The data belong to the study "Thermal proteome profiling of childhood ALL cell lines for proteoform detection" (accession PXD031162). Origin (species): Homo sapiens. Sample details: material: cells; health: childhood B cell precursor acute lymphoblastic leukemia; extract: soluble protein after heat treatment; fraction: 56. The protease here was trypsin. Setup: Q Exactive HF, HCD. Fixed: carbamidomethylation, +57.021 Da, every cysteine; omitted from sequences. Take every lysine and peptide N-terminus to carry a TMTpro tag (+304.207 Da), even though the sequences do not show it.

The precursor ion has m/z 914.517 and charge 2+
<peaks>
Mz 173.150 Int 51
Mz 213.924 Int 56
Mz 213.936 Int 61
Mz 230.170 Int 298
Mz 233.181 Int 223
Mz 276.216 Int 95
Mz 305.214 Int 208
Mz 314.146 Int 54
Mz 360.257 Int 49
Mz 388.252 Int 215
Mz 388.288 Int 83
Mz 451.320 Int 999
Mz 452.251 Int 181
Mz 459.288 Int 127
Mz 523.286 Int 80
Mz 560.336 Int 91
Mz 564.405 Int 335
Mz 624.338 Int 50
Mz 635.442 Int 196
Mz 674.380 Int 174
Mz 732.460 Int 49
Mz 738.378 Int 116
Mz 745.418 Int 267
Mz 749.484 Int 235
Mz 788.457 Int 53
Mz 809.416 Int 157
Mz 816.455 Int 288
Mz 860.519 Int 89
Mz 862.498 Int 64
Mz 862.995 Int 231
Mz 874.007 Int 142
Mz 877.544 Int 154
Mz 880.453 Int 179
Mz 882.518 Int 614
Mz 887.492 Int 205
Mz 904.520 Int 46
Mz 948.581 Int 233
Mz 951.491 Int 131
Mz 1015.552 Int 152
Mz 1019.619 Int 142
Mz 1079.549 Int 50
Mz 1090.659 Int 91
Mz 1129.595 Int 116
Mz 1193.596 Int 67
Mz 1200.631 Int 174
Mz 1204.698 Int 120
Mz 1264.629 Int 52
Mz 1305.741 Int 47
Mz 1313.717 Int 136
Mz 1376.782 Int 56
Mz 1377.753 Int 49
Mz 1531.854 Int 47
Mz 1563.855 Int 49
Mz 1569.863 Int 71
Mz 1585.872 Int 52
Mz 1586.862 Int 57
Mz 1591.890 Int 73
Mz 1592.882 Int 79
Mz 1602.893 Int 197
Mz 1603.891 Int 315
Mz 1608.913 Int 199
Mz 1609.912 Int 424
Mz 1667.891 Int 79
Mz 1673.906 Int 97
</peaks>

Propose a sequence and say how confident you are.
M[Oxidation]ATNAAAQNAIK, 0.99

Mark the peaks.
451.320 = y1 +K | 564.405 = y2 +I | 635.442 = y3 +A | 749.484 = y4 +N | 877.544 = y5 +Q | 948.581 = y6 +A | 1019.619 = y7 +A | 1090.659 = y8 +A | 1204.698 = y9 +N | 1305.741 = y10 +T | 1376.782 = y11 +A | 452.251 = b1 +M[Oxidation] | 523.286 = b2 +A | 624.338 = b3 +T | 738.378 = b4 +N | 809.416 = b5 +A | 880.453 = b6 +A | 951.491 = b7 +A | 1079.549 = b8 +Q | 1193.596 = b9 +N | 1264.629 = b10 +A | 732.460 = y4-NH3 | 860.519 = y5-NH3 | 459.288 = b2-CH4SO | 560.336 = b3-CH4SO | 674.380 = b4-CH4SO | 745.418 = b5-CH4SO | 816.455 = b6-CH4SO | 887.492 = b7-CH4SO | 1015.552 = b8-CH4SO | 1129.595 = b9-CH4SO | 1200.631 = b10-CH4SO | 1313.717 = b11-CH4SO | 882.518 = p-CH4SO(2+) | 314.146 = internal-AQN | 305.214 = intact tag

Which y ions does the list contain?
y1, y2, y3, y4, y5, y6, y7, y8, y9, y10 and y11.

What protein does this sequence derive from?
Talin-1 (TLN1, Q9Y490), residues 899 to 910.

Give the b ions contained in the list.
b1, b2, b3, b4, b5, b6, b7, b8, b9 and b10.

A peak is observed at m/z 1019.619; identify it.
m/z 1019.619 corresponds to y7, i.e. the last 7 residues (AAQNAIK), charge 1+.